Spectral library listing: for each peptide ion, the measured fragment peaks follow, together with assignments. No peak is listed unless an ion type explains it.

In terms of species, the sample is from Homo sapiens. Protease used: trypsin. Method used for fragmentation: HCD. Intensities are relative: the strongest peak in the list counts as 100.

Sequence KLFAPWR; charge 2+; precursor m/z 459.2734
m/z: 120.082, abundance: 13, ion: immonium F
m/z: 175.121, abundance: 11, ion: y1
m/z: 224.177, abundance: 3, ion: b2-H2O
m/z: 225.162, abundance: 6, ion: b2-NH3
m/z: 242.188, abundance: 7, ion: b2
m/z: 284.140, abundance: 2, ion: int PW
m/z: 361.198, abundance: 2, ion: y2
m/z: 441.230, abundance: 8, ion: y3-NH3
m/z: 450.271, abundance: 2, ion: parent-H2O^2+
m/z: 450.762, abundance: 9, ion: parent-NH3^2+
m/z: 529.292, abundance: 19, ion: y4
m/z: 676.361, abundance: 100, ion: y5
m/z: 789.448, abundance: 54, ion: y6
Reliability: 0.98